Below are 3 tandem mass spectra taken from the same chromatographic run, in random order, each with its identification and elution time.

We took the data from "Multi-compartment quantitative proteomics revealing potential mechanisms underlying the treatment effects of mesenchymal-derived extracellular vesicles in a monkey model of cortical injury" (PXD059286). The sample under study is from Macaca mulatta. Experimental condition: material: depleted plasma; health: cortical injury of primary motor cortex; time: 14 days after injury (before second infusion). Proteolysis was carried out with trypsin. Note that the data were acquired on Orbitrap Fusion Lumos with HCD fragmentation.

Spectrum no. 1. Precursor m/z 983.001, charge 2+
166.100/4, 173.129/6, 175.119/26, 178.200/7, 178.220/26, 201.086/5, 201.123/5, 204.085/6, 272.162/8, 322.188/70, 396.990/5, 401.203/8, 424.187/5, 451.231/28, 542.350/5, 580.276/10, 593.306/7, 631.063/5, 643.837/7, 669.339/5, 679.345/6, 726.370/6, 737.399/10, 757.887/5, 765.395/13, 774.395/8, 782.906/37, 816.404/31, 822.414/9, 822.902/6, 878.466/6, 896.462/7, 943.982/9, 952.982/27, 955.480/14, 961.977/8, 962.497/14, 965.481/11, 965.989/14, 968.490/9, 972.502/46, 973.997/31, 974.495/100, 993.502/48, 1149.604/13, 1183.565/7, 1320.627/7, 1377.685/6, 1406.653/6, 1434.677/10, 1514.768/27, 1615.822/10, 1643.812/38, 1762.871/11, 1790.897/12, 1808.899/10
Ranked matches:
1) SLAELGGHLDRHVEEFR: 0.99
Explained peaks: 173.13 -> a2, 175.12 -> y1, 201.09 -> internal AE, 201.12 -> b2, 272.16 -> b3, 322.19 -> y2, 401.20 -> b4, 451.23 -> y3, 580.28 -> y4, 643.84 -> b12(2+), 669.34 -> y10(2+), 679.35 -> y5, 726.37 -> y12(2+), 737.40 -> a8, 757.89 -> b14(2+), 765.40 -> b8, 774.40 -> y13-NH3(2+), 782.91 -> y13(2+), 816.40 -> y6, 822.41 -> b15(2+), 878.47 -> b9, 955.48 -> y7-NH3, 972.50 -> y7, 974.00 -> precursor-H2O(2+), 974.50 -> precursor-NH3(2+), 993.50 -> b10, 1149.60 -> b11, 1320.63 -> y10-NH3, 1377.69 -> y11-NH3, 1434.68 -> y12-NH3, 1514.77 -> b14, 1615.82 -> a15, 1643.81 -> b15, 1790.90 -> b16
RT (min): 60.8

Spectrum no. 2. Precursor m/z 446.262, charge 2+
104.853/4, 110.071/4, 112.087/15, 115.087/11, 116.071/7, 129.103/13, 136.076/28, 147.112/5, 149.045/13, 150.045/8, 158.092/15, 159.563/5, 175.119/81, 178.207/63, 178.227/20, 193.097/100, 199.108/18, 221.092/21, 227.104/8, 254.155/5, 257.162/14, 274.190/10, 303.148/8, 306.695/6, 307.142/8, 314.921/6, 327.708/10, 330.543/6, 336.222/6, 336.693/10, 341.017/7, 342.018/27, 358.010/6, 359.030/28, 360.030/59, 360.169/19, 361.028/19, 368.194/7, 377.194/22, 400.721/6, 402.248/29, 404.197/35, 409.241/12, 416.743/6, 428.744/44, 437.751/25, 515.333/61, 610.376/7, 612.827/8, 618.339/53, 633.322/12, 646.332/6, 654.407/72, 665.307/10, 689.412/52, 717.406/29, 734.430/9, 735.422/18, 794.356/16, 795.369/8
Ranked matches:
1) GYRIQVR: 0.95
Explained peaks: 112.09 -> R-NH3 immonium, 136.08 -> Y immonium, 158.09 -> y1-NH3, 175.12 -> y1, 193.10 -> a2, 221.09 -> b2, 257.16 -> y2-NH3, 274.19 -> y2, 327.71 -> y5-NH3(2+), 336.22 -> y5(2+), 360.17 -> b3-NH3, 377.19 -> b3, 402.25 -> y3, 409.24 -> y6-NH3(2+), 437.75 -> precursor-NH3(2+), 515.33 -> y4, 618.34 -> b5, 654.41 -> y5-NH3, 689.41 -> a6, 717.41 -> b6
RT (min): 29.2

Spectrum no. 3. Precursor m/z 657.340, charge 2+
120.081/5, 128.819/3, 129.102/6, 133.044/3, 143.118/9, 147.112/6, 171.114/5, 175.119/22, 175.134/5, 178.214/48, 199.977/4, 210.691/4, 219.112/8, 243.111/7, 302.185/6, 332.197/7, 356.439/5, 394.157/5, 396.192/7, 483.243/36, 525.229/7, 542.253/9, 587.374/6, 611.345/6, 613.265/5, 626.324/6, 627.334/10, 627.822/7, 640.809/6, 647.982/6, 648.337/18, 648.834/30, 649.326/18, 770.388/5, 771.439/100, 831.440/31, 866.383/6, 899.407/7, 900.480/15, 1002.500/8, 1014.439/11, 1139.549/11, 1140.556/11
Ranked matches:
1) FALVREDGGGHR: 0.99
Explained peaks: 120.08 -> F immonium, 175.12 -> y1, 219.11 -> b2, 332.20 -> b3, 483.24 -> y5, 587.37 -> b5, 648.34 -> precursor-H2O(2+), 648.83 -> precursor-NH3(2+), 831.44 -> b7, 866.38 -> y8-NH3, 1002.50 -> b10, 1139.55 -> b11, 1140.56 -> b11 M+1
RT (min): 31.1